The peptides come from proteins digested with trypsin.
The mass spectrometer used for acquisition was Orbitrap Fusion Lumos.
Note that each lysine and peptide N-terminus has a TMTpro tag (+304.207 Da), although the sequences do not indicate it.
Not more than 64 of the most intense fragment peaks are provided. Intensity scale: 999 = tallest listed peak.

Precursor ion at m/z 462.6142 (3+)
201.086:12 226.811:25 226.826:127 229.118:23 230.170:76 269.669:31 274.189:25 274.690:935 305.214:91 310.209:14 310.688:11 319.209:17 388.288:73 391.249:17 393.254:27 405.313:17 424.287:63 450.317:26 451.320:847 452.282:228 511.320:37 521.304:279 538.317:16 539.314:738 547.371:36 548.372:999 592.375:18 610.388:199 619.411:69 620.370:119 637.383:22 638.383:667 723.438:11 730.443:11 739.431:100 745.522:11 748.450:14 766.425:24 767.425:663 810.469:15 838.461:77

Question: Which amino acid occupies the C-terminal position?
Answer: Lysine, i.e. K.

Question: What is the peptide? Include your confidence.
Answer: {"FSVEAPK": "confident, 99%"}

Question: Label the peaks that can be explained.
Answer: int EA at 201.086, int VE at 229.118, y2^2+ at 274.690, intact tag at 305.214, y3^2+ at 310.209, a1 at 424.287, y1 at 451.320, b1 at 452.282, a2 at 511.320, b2-H2O at 521.304, b2 at 539.314, y2 at 548.372, a3 at 610.388, y3 at 619.411, b3-H2O at 620.370, b3 at 638.383, y4-H2O at 730.443, a4 at 739.431, y4 at 748.450, b4 at 767.425, a5 at 810.469, b5 at 838.461

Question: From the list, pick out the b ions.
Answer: b1, b2, b3, b4 and b5.

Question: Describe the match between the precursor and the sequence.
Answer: Since the calculated m/z is 462.6143, the error works out to -0.3 ppm.

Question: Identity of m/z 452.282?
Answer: The signal at m/z 452.282 is annotated b1: the first residue (F), charge 1+.

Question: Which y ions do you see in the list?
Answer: y1, y2, y3 and y4.